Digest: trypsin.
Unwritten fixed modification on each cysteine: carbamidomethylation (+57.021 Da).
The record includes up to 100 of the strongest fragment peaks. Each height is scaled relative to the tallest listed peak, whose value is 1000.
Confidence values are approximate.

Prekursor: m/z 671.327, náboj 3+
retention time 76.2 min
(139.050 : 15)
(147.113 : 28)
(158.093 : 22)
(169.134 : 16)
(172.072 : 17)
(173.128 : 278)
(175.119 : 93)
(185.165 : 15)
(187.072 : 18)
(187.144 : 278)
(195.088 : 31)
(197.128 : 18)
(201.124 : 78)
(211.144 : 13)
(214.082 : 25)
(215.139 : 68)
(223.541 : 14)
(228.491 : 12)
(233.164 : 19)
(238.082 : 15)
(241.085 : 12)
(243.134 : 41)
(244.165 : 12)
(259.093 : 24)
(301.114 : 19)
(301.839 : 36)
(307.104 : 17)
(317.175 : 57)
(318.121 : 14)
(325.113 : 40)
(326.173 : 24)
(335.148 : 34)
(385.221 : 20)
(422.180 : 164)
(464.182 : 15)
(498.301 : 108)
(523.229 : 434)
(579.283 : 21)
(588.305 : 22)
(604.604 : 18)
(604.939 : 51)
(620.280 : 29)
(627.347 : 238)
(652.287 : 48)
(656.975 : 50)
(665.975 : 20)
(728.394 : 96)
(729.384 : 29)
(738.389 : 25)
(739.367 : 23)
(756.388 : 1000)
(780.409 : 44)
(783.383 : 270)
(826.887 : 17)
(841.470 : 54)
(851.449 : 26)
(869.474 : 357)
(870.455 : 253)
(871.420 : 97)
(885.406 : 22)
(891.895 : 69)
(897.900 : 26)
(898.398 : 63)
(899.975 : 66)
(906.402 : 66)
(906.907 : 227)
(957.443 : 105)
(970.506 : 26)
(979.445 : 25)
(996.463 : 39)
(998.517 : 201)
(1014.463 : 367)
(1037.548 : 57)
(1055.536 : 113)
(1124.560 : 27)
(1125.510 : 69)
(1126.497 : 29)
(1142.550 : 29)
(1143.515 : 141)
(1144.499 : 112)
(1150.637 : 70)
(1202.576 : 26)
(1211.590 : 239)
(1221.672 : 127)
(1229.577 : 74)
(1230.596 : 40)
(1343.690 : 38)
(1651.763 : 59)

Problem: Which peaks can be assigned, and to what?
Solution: 756.388 = b6, 523.229 = y4, 1014.463 = y9, 869.474 = b7, 173.128 = internal SL-CO, 783.383 = y6, 1211.590 = b11-H2O, 627.347 = b5, 998.517 = b8, 422.180 = y3, 1143.515 = y10, 1055.536 = b9, 498.301 = b4, 957.443 = y8, 728.394 = a6, 175.119 = y1, 201.124 = internal SL, 1229.577 = b11, 1125.510 = y10-H2O, 215.139 = internal LE-CO, 652.287 = y5-H2O, 243.134 = internal LE, 996.463 = y9-H2O, 335.148 = y2, 1142.550 = b10, 620.280 = y11-NH3(2+), 1126.497 = y10-NH3, 1124.560 = b10-H2O, 851.449 = b7-H2O, 738.389 = b6-H2O, 259.093 = internal EE, 739.367 = b6-NH3, 158.093 = y1-NH3, 385.221 = b3, 187.072 = internal EG, 318.121 = y2-NH3

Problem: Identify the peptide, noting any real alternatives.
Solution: RDLLEEIEGSSLFTSCR
Certainty: 0.90

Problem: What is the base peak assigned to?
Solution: m/z 756.388 corresponds to b6, i.e. the first 6 residues (RDLLEE), charge 1+.